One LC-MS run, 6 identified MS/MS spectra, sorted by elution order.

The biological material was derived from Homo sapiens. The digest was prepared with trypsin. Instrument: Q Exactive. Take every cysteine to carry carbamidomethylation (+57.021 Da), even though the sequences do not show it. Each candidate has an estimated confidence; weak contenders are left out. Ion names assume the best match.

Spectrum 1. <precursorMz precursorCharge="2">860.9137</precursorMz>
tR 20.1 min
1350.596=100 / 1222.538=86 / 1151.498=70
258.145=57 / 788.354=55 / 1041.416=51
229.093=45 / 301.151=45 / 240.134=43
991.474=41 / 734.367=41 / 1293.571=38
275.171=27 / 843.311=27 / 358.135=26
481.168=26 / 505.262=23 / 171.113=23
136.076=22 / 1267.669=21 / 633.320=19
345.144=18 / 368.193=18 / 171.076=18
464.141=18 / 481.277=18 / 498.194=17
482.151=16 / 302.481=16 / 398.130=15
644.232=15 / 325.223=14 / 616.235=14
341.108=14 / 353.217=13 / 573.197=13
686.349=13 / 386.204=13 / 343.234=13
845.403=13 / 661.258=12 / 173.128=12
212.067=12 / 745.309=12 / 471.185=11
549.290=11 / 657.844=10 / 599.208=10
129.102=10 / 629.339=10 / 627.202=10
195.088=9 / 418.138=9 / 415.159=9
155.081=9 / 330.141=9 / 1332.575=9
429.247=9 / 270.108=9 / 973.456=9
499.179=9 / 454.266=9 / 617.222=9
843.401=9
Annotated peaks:
ion	m/z
y3	275.171
y5	505.262
y6	633.320
y7	734.367
y9	991.474
y10	1151.498
y11	1222.538
y12	1293.571
y13	1350.596
b2	171.113
b3	258.145
y1-H2O	129.102
y4-H2O	386.204
y8-NH3	845.403
y9-H2O	973.456
y13-H2O	1332.575
b3-H2O	240.134
b4-H2O	353.217
b6-H2O	481.277
internal-CEQ	418.138
Assignment: LGSLGAACEQTQTEGAK, probability 0.99
Modifications: only the fixed ones | Share of listed intensity explained: 47% | Protein match: Complement component C8 alpha chain (C8A, P07357)

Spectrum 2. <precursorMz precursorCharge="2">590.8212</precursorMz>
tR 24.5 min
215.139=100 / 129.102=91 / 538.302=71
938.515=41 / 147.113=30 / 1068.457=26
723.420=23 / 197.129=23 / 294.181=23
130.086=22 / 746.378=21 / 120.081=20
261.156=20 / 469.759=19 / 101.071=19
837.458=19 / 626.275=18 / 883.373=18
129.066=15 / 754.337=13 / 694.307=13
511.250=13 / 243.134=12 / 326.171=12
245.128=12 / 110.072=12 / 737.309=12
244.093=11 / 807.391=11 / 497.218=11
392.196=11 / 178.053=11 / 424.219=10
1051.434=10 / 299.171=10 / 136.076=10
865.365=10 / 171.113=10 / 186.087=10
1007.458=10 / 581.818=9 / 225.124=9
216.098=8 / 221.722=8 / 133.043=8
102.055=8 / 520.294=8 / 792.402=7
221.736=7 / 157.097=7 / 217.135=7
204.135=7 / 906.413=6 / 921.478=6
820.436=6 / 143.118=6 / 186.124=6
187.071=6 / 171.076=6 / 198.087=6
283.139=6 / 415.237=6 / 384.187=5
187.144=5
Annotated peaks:
ion	m/z
y1	147.113
y2	294.181
y4	538.302
y6	723.420
y7	837.458
y8	938.515
y8 2+	469.759
b2	243.134
y1-H2O	129.102
y1-NH3	130.086
y3-NH3	424.219
y4-H2O	520.294
y7-NH3	820.436
y8-NH3	921.478
b2-H2O	225.124
b3-H2O	326.171
a1	102.055
a2	215.139
precursor-H2O 2+	581.818
internal-GK	186.124
internal-TN-H2O	198.087
internal-TN	216.098
internal-PF-CO	217.135
internal-PF	245.128
internal-PFF	392.196
Imm-F	120.081
Assignment: EITNGKPFFK, probability 0.99
Modifications: none | Share of listed intensity explained: 58% | Protein match: Fibrillin-1 (FBN1, P35555)

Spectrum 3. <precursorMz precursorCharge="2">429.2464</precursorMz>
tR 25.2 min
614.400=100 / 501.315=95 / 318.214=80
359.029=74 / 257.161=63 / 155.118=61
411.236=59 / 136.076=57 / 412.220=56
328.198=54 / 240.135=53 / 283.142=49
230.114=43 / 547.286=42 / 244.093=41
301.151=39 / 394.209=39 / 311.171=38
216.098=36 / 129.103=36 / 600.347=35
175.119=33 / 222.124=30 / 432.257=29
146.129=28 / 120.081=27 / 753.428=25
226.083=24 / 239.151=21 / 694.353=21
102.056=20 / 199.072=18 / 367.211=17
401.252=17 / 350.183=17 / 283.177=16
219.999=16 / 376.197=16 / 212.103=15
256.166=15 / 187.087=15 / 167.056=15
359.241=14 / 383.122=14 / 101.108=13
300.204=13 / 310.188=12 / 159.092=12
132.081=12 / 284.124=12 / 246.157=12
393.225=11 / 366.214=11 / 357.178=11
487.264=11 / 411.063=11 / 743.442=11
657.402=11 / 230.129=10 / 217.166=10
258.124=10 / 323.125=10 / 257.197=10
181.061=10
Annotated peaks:
ion	m/z
y1	175.119
y2	246.157
y3	359.241
y5	501.315
y6	614.400
y7	743.442
b2	244.093
b3	357.178
b2-H2O	226.083
a2	216.098
internal-LAA	256.166
Imm-E	102.056
Assignment: NELAALAR, probability 0.99
Modifications: none | Share of listed intensity explained: 22% | Protein match: Podocan (PODN, Q7Z5L7)

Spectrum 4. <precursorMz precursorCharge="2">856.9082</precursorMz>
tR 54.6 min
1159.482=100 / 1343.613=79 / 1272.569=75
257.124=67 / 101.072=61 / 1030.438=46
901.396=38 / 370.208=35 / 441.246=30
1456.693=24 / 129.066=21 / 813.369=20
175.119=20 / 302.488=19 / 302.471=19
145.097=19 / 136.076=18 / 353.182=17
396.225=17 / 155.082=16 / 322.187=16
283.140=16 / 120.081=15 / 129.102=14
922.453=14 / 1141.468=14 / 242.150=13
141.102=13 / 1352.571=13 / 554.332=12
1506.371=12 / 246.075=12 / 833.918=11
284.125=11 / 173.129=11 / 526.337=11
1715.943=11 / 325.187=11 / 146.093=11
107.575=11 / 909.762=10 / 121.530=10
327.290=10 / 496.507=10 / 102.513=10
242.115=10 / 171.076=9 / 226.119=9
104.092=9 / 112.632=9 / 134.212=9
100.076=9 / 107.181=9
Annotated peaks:
ion	m/z
y1	175.119
y2	322.187
y6	901.396
y7	1030.438
y8	1159.482
y9	1272.569
y10	1343.613
y11	1456.693
b2	129.066
b3	257.124
b4	370.208
b5	441.246
b6	554.332
y8-H2O	1141.468
b4-NH3	353.182
a2	101.072
a6	526.337
internal-QL	242.150
Imm-F	120.081
Imm-Y	136.076
Assignment: GAQLAIEECQYQFR, probability 0.99
Modifications: only the fixed ones | Share of listed intensity explained: 64% | Protein match: Protein Wnt-4 (WNT4, P56705)

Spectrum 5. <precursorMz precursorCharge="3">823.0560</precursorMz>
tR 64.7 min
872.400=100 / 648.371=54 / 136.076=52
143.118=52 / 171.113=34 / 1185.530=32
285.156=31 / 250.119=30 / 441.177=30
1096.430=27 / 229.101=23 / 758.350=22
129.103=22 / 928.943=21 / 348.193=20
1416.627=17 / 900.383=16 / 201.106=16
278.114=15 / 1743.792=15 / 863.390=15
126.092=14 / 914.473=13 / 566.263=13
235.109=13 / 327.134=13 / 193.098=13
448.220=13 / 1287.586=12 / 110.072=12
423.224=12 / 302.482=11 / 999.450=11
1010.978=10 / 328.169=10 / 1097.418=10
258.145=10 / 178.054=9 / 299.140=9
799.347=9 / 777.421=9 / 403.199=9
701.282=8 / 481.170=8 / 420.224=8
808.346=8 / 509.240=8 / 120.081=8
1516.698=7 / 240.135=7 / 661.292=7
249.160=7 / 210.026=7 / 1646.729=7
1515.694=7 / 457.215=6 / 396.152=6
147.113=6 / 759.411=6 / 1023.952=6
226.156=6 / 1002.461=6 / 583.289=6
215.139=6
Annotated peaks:
ion	m/z
y1	147.113
y3	423.224
y5	648.371
y6	777.421
y7	914.473
y10	1287.586
y11	1416.627
y12	1515.694
y12 2+	758.350
y13	1646.729
y14	1743.792
y14 2+	872.400
y15 2+	928.943
b2	171.113
b3	285.156
b4	448.220
y1-H2O	129.103
y2-H2O	258.145
y6-H2O	759.411
y14-H2O 2+	863.390
a2	143.118
a4	420.224
internal-PM-CO	201.106
internal-PK	226.156
internal-PM	229.101
internal-NY-CO	250.119
internal-NY	278.114
internal-YY-CO	299.140
internal-YY	327.134
internal-PMV	328.169
internal-EHE	396.152
internal-NYY	441.177
internal-PMVE	457.215
internal-PMVEED	701.282
Imm-H	110.072
Imm-F	120.081
Imm-Y	136.076
y12 M+1	1516.698
Assignment: GLNYYLPMVEEDEHEPKFEK, probability 0.99
Modifications: none | Share of listed intensity explained: 72% | Protein match: Spectrin alpha chain, erythrocytic 1 (SPTA1, P02549)

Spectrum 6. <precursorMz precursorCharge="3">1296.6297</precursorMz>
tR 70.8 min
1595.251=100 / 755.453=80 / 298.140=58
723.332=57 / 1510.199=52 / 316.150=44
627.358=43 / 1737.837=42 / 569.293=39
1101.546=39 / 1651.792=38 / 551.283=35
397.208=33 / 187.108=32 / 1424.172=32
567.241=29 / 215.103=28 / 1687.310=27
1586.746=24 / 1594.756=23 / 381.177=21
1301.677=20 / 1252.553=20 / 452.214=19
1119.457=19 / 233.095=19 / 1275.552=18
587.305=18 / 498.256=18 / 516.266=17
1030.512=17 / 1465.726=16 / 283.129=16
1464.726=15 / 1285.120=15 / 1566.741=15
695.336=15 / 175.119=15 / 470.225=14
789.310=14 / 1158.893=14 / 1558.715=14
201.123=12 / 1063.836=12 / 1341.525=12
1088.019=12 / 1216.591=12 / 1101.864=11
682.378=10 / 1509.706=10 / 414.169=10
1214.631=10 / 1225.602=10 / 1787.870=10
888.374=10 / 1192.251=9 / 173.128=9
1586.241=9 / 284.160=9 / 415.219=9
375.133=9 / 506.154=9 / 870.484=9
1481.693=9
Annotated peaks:
ion	m/z
y1	175.119
y5	627.358
y6	755.453
y8	1030.512
y9	1101.546
y9 2+	551.283
y10	1214.631
y12	1464.726
y27 2+	1594.756
b2	215.103
b3	316.150
b4	415.219
b5	516.266
b6	587.305
b15	1586.746
b27 2+	1509.706
y27-NH3 2+	1586.241
b3-H2O	298.140
b4-H2O	397.208
b5-H2O	498.256
b6-H2O	569.293
b7-H2O	682.378
b28-NH3 2+	1558.715
a2	187.108
internal-VT-CO	173.128
internal-VT	201.123
y12 M+1	1465.726
Assignment: DVTVTAIGIGDMFHEKHESENLYSIACDKPQQVR, probability 0.99
Modifications: only the fixed ones | Share of listed intensity explained: 47% | Protein match: Collagen alpha-2(VI) chain (COL6A2, P12110)